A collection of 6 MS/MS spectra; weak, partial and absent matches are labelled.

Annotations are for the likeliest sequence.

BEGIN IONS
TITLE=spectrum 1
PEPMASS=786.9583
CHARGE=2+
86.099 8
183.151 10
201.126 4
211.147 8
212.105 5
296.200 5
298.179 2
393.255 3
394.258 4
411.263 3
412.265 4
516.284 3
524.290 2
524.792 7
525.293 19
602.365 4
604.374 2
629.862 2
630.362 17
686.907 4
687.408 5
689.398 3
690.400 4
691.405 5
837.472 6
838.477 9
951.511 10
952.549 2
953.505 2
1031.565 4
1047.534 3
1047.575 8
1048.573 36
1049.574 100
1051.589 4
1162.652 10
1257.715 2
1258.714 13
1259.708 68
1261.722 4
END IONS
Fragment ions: y7 = 837.472; y8 +N = 951.511; y9 +P = 1048.573; y9++ = 524.792; b4 = 412.265; y9-NH3++ = 516.284; b4-H2O = 394.258; L/I immonium = 86.099
Proposed peptide: RLAALPNVYEVISK [probable, 90%]
Stretches of unproven order: R1-A4, V8-K14

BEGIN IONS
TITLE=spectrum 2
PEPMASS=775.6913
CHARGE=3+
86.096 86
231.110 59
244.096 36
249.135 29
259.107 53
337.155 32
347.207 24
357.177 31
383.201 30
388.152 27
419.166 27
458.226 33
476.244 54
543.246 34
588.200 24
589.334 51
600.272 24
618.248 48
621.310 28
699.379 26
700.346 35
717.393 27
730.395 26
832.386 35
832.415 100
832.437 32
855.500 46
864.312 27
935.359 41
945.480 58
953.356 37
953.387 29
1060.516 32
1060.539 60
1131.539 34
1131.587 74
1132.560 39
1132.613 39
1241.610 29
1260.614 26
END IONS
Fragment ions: y4 = 476.244; y7 +DQL = 832.415; y8 +I = 945.480; y9 +D = 1060.516; y10 +A = 1131.539; b8 = 953.356; y4-H2O = 458.226; y6-H2O = 699.379; y6-NH3 = 700.346; y11-H2O = 1241.610; y11-H2O++ = 621.310; b2-H2O = 259.107; b3-H2O = 388.152; b5-H2O = 618.248; b7-H2O = 864.312; b8-H2O = 935.359; internal IDQ = 357.177; L/I immonium = 86.096
Proposed peptide: EFEETMDALQADIDQLEAEK [probable, 90%]
Stretches of unproven order: E1-A8, L9-Q10, D14-L16, E17-K20

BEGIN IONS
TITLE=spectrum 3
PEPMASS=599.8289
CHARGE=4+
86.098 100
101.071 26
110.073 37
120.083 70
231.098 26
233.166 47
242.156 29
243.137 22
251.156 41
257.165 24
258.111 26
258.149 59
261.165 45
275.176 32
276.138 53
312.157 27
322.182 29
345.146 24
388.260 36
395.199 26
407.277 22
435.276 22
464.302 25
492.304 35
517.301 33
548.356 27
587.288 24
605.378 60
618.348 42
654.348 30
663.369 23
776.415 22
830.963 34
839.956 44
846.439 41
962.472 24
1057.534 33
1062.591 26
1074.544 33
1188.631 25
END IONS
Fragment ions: y2 +QK = 275.176; y3 +I = 388.260; y4 +E = 517.301; y5 +T = 618.348; y8 +GGN = 846.439; y10 +LD = 1074.544; y16++ = 839.956; b2 +IF = 261.165; y2-NH3 = 258.149; y10-NH3 = 1057.534; y12-NH3++ = 654.348; y16-H2O++ = 830.963; b5-H2O = 587.288; a2 = 233.166; internal TE = 231.098; internal EI = 243.137; internal QE = 258.111; internal FQ = 276.138; internal LAIH = 435.276; L/I immonium = 86.098; Q immonium = 101.071; H immonium = 110.073; F immonium = 120.083
Proposed peptide: IFQESIGLAIHLLDGGNTEIQK [probable, 90%]
Stretches of unproven order: I1-F2, Q3-I6, G7-L12, L13-D14, G15-N17, Q21-K22

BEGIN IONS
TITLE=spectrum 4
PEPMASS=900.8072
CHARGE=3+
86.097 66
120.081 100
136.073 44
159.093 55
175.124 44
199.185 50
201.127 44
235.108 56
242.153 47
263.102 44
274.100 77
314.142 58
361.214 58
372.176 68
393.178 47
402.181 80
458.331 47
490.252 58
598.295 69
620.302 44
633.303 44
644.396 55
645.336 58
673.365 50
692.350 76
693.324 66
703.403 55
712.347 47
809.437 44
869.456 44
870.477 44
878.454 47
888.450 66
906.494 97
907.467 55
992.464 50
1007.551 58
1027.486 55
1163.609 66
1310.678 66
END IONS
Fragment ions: y4 = 490.252; y6 +TT = 692.350; y8 +LT = 906.494; y11 +GSI = 1163.609; y12 +F = 1310.678; y8-H2O = 888.450; L/I immonium = 86.097; F immonium = 120.081; Y immonium = 136.073
Proposed peptide: ILQTLSGEQIGSYFGSILTTTDIDK [uncertain, 60%]

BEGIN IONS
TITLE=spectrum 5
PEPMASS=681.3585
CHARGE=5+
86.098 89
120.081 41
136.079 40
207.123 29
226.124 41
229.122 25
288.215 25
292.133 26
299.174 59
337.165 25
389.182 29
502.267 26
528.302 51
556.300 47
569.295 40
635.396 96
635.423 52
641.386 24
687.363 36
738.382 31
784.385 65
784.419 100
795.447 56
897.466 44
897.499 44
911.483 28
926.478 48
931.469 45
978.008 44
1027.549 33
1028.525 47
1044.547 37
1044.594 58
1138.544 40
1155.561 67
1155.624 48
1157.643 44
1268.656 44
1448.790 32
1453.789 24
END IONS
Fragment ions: y5 = 635.396; y7 +MC[+57.0215] = 926.478; y9 +QT = 1155.561; y10 +I = 1268.656; y16++ = 978.008; b7 = 784.385; b8 +L = 897.466; b9 +F = 1044.547; b10 +L = 1157.643; y9-NH3 = 1138.544; y9-H2O++ = 569.295; internal YQP = 389.182; internal LYQP = 502.267; L/I immonium = 86.098; F immonium = 120.081
Proposed peptide: GRDNIIDLFLYQPQYLNAIQTMC[+57.0215]PHILR [probable, 90%]
Stretches of unproven order: G1-D7, Y11-Q12, P13-A18, Q20-T21, M22-C23, P24-R28

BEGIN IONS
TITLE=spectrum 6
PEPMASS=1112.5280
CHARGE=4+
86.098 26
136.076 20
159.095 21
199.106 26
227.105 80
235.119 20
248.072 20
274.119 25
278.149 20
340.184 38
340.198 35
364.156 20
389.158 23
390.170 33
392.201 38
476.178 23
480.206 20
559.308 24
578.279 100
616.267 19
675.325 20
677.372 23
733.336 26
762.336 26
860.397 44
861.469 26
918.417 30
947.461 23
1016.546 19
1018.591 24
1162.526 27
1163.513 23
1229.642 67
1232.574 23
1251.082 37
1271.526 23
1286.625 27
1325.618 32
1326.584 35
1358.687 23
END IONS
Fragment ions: y3 +NMK = 392.201; y4 +W = 578.279; y7 +ALV = 861.469; y11 = 1229.642; y12 +E = 1358.687; b7 = 860.397; b10 +SSQ = 1162.526; internal YPE = 390.170; internal DWSS = 476.178; L/I immonium = 86.098; Y immonium = 136.076; W immonium = 159.095
Proposed peptide: VVSC[+57.0215]LDWSSQYPELLVASYNNNEDAPHEPDGVALVWNMK [uncertain, 60%]

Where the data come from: The sample originates from Homo sapiens. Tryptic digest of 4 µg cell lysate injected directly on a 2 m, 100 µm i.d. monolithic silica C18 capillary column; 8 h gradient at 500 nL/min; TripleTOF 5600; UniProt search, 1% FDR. Protease for the digest: trypsin. These spectra were measured on TripleTOF 5600.